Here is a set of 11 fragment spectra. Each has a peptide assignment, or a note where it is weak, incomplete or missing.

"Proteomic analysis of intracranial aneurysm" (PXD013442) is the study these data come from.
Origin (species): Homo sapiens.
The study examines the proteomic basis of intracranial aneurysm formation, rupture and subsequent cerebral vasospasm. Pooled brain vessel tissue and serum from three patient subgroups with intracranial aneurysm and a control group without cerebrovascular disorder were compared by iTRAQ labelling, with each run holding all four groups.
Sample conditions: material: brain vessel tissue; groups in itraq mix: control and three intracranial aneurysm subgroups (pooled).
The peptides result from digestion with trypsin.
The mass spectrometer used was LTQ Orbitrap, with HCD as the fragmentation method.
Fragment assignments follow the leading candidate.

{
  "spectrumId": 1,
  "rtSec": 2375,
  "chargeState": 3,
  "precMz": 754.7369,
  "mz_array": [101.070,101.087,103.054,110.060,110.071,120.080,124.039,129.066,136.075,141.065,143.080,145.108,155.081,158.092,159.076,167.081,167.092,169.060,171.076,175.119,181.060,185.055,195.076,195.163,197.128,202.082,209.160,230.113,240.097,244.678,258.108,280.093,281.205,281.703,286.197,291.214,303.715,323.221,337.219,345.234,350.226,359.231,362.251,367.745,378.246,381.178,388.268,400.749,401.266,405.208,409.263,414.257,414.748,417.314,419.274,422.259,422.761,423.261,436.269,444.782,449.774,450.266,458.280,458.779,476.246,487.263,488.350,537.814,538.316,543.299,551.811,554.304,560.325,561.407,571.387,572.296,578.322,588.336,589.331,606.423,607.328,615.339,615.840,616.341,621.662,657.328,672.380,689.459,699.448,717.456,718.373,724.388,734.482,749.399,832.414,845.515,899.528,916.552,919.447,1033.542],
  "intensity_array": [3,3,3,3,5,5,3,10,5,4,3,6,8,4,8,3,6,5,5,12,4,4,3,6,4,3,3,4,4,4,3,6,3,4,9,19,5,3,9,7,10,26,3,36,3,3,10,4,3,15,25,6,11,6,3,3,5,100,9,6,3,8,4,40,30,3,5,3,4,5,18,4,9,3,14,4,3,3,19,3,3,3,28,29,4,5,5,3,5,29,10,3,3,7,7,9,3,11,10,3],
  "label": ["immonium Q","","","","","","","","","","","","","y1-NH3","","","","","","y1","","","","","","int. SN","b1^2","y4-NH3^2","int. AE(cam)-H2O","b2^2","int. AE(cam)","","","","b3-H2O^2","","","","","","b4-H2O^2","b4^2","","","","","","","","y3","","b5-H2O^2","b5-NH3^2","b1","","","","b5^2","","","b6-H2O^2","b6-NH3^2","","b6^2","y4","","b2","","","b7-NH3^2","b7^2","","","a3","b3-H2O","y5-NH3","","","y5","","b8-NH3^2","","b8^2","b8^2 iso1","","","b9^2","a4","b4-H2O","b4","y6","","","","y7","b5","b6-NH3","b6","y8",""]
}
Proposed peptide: (itraq4)-K(itraq4)ATQQAE(cam)QLSNELATER
Probability correct: 0.90
Cleavages seen: 14 of 16
Order taken from the database: T3-Q4, T15-E16

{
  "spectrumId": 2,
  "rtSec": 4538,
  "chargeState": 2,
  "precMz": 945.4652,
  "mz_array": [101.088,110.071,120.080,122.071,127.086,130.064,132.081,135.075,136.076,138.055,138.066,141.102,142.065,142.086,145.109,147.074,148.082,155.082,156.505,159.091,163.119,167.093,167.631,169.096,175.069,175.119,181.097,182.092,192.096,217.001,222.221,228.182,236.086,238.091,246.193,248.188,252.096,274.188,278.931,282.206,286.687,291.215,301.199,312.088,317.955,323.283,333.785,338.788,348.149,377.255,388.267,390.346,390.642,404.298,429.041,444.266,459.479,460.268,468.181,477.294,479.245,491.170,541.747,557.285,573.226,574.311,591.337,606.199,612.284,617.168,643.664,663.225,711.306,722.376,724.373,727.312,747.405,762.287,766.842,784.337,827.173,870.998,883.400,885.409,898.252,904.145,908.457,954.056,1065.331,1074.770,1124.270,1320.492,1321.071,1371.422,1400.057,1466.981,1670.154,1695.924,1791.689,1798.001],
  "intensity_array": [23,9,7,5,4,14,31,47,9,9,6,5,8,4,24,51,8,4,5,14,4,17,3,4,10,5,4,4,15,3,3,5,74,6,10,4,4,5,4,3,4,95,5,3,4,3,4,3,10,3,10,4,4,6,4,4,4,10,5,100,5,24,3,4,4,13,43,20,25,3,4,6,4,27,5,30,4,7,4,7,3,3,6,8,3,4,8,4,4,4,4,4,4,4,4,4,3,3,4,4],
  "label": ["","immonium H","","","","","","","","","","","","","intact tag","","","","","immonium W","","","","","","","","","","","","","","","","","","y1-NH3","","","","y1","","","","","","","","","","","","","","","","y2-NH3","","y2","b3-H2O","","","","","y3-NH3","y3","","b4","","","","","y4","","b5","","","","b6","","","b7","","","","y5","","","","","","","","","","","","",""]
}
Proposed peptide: (itraq4)-H(cam)GTDDGVVWMNWK(itraq4)
Probability correct: 0.70

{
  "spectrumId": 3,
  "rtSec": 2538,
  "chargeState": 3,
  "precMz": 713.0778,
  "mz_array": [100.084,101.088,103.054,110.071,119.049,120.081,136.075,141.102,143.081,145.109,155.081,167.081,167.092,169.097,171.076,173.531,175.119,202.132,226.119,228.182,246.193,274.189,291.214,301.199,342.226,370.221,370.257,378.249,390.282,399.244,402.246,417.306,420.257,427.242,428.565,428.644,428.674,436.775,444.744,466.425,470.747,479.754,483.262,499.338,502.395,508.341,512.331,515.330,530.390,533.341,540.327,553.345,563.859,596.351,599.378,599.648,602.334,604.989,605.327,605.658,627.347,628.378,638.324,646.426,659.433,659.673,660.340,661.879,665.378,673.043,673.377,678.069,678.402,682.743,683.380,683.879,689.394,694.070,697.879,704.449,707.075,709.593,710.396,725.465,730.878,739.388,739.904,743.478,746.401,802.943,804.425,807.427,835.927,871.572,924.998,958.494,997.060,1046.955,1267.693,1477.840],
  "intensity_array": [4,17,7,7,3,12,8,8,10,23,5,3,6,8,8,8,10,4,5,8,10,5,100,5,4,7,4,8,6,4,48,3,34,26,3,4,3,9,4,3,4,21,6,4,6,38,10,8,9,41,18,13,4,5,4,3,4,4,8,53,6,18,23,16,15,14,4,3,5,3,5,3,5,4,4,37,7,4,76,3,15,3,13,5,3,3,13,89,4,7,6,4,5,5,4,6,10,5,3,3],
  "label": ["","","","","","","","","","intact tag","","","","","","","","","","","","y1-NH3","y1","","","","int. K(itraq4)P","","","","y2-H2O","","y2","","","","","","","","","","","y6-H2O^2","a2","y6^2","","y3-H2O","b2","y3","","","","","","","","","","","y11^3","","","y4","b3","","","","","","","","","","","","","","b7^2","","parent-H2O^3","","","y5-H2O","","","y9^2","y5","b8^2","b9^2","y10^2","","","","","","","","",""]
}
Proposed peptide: (itraq4)-LK(itraq4)EC(cam)C(cam)E(me)K(itraq4)PLLEK(itraq4)
Probability correct: 0.90
Cleavages seen: 9 of 11
Order taken from the database: C4-E6

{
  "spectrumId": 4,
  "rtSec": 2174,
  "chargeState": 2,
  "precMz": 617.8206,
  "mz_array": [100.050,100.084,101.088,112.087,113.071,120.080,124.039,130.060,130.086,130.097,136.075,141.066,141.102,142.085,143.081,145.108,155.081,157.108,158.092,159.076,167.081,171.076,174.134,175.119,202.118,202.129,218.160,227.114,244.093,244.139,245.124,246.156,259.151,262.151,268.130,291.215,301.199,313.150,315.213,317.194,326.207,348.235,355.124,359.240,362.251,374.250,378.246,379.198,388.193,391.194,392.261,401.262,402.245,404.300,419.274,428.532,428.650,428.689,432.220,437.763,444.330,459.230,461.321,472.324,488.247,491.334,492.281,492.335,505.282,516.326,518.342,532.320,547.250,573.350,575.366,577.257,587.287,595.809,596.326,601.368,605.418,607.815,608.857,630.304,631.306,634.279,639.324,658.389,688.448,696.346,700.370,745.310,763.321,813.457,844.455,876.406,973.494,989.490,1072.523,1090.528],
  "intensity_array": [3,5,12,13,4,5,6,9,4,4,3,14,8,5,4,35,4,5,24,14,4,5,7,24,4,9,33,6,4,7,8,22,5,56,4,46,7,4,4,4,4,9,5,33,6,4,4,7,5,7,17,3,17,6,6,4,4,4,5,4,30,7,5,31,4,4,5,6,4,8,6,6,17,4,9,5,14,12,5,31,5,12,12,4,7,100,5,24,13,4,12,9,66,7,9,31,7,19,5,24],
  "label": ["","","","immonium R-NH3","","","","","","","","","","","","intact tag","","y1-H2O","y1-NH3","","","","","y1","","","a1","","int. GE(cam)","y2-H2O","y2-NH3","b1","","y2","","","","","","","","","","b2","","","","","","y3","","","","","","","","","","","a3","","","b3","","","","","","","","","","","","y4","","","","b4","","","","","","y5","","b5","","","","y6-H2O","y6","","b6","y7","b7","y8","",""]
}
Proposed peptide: (itraq4)-TLLEGE(cam)ESR
Probability correct: 0.75

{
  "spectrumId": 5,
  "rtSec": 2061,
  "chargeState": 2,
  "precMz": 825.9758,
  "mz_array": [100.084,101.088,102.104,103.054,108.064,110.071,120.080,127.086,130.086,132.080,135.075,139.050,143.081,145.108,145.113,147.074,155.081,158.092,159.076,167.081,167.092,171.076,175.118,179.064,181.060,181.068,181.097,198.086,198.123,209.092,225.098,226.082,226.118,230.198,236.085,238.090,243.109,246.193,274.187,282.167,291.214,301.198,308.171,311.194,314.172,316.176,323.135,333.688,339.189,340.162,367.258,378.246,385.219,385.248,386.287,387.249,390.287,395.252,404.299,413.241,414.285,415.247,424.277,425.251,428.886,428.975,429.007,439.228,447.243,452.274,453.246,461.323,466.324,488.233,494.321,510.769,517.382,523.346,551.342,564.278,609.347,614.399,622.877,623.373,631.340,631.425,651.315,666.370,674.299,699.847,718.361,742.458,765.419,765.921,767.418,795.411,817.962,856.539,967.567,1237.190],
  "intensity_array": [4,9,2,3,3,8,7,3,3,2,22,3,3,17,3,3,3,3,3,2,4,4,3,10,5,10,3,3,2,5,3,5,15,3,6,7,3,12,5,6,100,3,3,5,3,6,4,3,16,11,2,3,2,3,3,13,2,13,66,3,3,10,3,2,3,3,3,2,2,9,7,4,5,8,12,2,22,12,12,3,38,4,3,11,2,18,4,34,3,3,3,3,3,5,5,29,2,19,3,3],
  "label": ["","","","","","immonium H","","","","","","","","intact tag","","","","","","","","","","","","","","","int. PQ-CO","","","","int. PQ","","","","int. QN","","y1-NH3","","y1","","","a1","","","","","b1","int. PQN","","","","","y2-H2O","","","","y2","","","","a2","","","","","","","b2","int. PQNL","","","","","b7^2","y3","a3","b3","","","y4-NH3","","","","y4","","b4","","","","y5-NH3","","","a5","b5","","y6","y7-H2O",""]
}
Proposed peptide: (itraq4)-H(cam)LVDEPQNLIK(itraq4)
Probability correct: 0.70

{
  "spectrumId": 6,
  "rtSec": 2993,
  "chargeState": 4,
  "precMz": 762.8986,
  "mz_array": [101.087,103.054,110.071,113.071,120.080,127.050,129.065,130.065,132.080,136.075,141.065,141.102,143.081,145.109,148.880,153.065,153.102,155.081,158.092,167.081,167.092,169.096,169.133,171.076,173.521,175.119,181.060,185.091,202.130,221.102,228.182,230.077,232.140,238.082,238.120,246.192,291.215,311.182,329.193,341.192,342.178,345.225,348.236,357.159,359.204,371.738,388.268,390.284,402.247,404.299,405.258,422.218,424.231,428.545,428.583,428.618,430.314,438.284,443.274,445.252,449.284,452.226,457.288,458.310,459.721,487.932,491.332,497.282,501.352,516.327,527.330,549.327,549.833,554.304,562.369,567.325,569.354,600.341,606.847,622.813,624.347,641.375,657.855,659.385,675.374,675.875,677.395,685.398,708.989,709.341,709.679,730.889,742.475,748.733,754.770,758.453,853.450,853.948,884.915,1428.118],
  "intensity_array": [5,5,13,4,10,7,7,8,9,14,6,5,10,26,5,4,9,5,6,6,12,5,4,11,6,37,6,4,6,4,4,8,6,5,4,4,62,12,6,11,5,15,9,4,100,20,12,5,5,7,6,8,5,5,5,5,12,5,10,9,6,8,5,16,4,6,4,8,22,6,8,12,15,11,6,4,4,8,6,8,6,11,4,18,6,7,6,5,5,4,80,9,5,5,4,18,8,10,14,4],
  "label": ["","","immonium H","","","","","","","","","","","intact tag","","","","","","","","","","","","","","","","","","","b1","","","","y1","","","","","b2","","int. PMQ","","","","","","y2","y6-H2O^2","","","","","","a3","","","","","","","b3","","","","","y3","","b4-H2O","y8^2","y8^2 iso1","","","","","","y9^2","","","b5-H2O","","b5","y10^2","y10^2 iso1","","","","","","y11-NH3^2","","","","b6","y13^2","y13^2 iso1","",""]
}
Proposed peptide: (itraq4)-SLLSNVEGDNAVPMQHN(deam)NRPTQPLK(itraq4)
Probability correct: 0.65
Competing matches: (itraq4)-SLLSNVEGDNAVPMQHNN(deam)RPTQPLK(itraq4) [0.25]

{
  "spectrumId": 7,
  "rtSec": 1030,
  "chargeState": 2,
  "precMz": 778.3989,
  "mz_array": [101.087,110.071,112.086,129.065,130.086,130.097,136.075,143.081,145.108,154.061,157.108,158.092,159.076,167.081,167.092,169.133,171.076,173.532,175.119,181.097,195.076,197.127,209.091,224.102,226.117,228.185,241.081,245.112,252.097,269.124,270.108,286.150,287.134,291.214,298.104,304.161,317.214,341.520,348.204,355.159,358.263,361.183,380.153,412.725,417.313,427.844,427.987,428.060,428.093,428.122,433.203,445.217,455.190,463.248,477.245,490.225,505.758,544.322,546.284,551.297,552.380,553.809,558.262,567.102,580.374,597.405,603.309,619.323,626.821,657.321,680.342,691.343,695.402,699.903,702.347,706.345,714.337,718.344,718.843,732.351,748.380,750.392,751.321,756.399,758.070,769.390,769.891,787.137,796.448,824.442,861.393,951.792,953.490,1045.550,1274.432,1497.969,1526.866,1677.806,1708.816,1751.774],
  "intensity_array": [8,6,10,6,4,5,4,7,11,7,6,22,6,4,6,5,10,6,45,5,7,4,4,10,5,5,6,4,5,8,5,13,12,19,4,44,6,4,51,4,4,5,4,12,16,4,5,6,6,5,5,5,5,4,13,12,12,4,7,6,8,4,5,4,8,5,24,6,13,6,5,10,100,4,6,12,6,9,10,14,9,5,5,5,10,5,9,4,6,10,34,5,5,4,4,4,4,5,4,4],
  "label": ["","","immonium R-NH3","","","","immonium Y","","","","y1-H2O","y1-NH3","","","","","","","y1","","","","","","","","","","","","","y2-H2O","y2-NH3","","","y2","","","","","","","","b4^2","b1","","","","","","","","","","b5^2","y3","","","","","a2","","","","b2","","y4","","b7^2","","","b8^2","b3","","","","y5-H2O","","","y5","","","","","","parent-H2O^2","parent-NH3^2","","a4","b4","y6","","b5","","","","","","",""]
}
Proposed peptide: (itraq4)-K(itraq4)YDEELE(cam)ER
Probability correct: 0.75

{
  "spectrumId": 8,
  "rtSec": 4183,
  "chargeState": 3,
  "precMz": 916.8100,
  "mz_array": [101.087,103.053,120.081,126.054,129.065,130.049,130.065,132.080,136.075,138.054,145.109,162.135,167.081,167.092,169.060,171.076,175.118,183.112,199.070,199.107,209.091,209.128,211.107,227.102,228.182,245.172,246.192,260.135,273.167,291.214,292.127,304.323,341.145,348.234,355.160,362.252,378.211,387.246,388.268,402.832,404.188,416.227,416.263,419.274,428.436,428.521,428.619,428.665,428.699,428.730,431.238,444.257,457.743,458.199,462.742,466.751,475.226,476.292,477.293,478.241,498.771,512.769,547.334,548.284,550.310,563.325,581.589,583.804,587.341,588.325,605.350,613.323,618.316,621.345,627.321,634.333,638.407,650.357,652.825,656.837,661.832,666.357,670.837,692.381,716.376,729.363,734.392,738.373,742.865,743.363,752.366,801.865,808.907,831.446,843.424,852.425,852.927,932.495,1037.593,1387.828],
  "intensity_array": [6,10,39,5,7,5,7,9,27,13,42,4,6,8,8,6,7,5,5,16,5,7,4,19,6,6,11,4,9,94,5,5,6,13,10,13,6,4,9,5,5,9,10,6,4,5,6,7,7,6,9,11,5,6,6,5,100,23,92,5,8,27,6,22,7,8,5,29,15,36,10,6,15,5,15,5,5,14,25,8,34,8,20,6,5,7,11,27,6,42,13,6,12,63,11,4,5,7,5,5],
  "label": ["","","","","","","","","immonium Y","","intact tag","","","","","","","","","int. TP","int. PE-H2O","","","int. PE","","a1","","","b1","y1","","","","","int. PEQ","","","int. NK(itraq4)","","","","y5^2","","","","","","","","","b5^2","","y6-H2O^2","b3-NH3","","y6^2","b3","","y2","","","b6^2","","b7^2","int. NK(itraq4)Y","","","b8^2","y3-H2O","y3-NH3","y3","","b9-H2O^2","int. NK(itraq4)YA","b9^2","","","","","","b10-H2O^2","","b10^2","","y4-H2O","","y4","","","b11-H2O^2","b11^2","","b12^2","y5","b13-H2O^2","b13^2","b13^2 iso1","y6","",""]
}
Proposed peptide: (itraq4)-QSN(deam)NK(itraq4)YAASSYLSLTPEQWK(itraq4)
Probability correct: 0.95
Cleavages seen: 17 of 19
Order taken from the database: S2-N3, N4-K5

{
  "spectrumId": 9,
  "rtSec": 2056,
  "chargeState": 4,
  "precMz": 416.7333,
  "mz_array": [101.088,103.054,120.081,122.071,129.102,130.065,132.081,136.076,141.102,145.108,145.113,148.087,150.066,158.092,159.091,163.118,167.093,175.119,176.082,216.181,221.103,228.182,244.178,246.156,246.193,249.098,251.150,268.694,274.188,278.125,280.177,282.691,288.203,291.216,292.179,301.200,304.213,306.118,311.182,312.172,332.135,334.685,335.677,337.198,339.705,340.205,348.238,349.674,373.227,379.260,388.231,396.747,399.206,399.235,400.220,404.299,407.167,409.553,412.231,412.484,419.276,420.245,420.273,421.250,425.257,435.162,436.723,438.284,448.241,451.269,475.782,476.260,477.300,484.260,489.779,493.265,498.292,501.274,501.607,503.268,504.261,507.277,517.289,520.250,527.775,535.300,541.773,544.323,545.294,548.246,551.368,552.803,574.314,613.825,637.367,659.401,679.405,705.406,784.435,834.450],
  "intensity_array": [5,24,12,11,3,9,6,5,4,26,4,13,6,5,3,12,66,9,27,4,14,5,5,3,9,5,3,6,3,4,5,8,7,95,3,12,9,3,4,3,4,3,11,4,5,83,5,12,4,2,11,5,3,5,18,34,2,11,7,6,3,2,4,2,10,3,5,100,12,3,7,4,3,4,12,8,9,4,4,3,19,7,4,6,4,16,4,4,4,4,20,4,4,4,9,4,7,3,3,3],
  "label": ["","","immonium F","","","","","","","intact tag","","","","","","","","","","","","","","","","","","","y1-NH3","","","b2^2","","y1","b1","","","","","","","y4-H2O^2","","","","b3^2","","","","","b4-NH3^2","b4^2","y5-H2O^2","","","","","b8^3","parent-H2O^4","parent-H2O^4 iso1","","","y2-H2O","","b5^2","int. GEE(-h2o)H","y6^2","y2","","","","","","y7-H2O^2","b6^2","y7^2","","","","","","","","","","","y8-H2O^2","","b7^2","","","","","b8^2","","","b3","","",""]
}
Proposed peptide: (itraq4)-FK(itraq4)DLGEE(-h2o)HFK(itraq4)
Probability correct: 0.80
Competing matches: (itraq4)-FK(itraq4)DLGE(-h2o)EHFK(itraq4) [0.10]

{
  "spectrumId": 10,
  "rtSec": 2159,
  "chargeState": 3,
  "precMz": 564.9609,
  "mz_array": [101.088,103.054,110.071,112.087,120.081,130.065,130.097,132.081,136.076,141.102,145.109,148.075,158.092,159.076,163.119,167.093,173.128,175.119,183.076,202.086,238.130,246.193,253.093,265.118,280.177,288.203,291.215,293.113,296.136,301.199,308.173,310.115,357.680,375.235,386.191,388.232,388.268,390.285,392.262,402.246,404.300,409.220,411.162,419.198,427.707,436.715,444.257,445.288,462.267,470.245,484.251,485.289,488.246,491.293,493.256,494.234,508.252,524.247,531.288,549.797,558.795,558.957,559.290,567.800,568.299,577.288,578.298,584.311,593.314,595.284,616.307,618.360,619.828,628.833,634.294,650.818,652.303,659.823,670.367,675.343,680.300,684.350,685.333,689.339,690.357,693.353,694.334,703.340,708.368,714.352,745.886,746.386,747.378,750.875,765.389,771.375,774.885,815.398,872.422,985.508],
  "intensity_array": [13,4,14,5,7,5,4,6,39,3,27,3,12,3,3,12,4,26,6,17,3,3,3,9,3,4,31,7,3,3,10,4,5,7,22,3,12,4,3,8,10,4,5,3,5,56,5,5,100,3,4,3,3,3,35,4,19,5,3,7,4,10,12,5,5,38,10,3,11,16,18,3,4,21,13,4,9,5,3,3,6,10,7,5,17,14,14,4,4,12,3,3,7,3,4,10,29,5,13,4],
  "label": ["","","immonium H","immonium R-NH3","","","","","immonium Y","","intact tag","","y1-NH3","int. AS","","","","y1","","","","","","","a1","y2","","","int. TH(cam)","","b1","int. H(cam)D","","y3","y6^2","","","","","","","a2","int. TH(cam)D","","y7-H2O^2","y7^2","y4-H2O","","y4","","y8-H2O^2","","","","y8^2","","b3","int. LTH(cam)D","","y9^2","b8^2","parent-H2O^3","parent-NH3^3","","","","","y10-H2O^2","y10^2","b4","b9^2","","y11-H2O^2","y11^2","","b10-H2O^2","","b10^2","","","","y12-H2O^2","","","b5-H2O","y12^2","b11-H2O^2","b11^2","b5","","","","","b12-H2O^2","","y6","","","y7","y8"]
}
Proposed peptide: (itraq4)-YEASILTH(cam)DSSIR
Probability correct: 0.70

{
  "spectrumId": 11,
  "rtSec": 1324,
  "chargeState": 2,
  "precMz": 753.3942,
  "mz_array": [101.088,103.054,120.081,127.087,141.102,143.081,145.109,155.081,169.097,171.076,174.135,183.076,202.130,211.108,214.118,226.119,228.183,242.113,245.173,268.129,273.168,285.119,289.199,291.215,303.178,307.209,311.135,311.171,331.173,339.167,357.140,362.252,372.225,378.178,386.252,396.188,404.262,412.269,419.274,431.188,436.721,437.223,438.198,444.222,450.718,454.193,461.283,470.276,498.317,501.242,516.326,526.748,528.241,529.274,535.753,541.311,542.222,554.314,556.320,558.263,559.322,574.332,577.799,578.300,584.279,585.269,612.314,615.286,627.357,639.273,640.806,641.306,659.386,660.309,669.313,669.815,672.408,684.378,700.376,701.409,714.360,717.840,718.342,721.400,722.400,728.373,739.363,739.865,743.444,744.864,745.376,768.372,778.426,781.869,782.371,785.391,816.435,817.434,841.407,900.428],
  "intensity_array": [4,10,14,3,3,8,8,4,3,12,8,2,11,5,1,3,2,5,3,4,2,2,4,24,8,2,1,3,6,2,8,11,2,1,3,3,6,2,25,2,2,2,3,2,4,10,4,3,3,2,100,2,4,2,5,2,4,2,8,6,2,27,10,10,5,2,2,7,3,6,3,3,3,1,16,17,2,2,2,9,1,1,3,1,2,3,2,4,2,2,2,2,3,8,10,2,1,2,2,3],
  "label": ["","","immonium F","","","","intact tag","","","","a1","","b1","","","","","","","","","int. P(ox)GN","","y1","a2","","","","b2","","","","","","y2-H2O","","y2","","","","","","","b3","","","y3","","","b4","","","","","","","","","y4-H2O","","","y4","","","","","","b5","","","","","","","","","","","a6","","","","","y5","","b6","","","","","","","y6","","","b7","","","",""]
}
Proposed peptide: (itraq4)-GEP(ox)GNIGFP(ox)GP(ox)K(itraq4)
Probability correct: 0.90
Cleavages seen: 11 of 11
Order taken from the database: none